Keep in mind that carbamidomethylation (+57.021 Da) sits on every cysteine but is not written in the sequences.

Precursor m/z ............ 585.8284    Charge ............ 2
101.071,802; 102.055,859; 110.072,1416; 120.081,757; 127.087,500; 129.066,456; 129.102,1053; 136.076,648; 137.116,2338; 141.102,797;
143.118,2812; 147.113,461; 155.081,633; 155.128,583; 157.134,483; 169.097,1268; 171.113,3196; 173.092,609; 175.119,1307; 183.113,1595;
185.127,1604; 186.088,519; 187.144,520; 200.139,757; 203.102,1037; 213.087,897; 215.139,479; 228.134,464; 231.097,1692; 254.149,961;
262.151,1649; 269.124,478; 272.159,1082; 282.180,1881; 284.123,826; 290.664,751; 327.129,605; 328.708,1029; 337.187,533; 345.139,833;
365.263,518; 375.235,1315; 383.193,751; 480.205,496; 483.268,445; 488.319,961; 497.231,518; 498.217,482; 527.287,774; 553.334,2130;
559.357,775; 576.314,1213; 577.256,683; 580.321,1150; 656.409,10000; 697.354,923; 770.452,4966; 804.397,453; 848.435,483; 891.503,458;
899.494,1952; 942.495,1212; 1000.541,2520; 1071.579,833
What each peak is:
- 175.119: y1
- 262.151: y2
- 375.235: y3
- 488.319: y4
- 559.357: y5
- 656.409: y6
- 328.708: y6 2+
- 770.452: y7
- 899.494: y8
- 1000.541: y9
- 1071.579: y10
- 171.113: b2
- 272.159: b3
- 527.287: y10-H2O 2+
- 254.149: b3-H2O
- 383.193: b4-H2O
- 497.231: b5-H2O
- 498.217: b5-NH3
- 143.118: a2
- 141.102: PA-CO internal
- 155.081: AT-H2O internal
- 157.134: AL-CO internal
- 169.097: PA internal
- 173.092: AT internal
- 185.127: AL internal
- 203.102: TE-CO internal
- 213.087: TE-H2O internal
- 231.097: TE internal
- 282.180: PAL internal
- 327.129: TEN-H2O internal
- 345.139: TEN internal
- 102.055: immonium E
Match: VATENPALISR
Probability correct: 99%
Modifications: none; Molecular formula: C50H87N15O17; Theoretical neutral mass: 1169.6404 Da; Precursor mass error: +1.5 ppm; Matched intensity: 66%; Backbone bonds with an ion: 10 of 10; Protein: Carboxypeptidase B (CPB1, P15086); Species: Homo sapiens; Neutral mass: 1169.642 Da; Residues whose order the peaks leave open: none

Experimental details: In terms of species, the sample is from Homo sapiens. The data were collected using HCD fragmentation.